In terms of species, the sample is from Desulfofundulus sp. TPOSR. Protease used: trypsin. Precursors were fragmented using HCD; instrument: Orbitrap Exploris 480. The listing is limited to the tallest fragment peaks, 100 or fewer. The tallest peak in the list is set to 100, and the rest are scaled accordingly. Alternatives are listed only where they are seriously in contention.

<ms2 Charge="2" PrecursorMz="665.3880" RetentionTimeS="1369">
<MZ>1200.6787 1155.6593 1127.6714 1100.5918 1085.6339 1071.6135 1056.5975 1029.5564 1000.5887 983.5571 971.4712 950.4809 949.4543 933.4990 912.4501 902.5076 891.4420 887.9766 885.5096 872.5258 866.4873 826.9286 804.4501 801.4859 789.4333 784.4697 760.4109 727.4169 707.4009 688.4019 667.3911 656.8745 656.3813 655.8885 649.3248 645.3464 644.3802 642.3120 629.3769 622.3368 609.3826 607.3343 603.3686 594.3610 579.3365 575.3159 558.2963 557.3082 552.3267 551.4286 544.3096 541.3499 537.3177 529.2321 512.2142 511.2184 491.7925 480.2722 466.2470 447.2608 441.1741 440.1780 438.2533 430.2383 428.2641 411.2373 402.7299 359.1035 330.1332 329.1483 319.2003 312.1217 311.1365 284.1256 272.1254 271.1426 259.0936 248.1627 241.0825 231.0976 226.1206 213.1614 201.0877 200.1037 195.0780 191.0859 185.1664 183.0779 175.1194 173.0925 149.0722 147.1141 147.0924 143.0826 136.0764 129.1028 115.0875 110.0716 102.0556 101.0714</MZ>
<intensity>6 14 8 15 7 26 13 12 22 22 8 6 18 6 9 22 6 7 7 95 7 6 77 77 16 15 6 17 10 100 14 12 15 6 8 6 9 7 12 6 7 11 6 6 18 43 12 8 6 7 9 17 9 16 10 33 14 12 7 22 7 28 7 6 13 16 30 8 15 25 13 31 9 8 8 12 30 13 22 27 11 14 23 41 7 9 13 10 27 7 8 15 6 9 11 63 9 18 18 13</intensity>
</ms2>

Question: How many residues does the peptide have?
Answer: 12 residues in total.

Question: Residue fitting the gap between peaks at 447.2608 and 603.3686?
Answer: The gap amounts to 156.1078; the matching residue is arginine (R) at residue mass 156.1011.

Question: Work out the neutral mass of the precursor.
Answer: 1328.761 Da, calculated as (m/z − 1.00728) × 2.

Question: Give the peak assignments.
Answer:
- 175.12: y1
- 428.26: y4
- 541.35: y5
- 727.42: y7
- 213.16: b2
- 447.26: b4
- 603.37: b5
- 789.43: b7
- 902.51: b8
- 1056.60: b10
- 1155.66: b11
- 411.24: y4-NH3
- 866.49: y8-NH3
- 1029.56: y9-NH3
- 1100.59: y10-NH3
- 607.33: y11-NH3 2+
- 185.17: a2
- 1127.67: a11
- 656.38: precursor-H2O 2+
- 656.87: precursor-NH3 2+
- 102.06: imm(E)
- 136.08: imm(Y)

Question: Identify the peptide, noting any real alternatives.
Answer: VLAYRGEIPGVR
Certainty: near certain
Further peaks fit a co-eluting peptide: EEAQAIIQQATK (2+), giving y1 147.11, y2 248.16, b2 259.09, y3 319.20, b3 330.13, b5 529.23, y5 575.32, b6 642.31, y6 688.40, y7 801.49, y8 872.53, y9 1000.59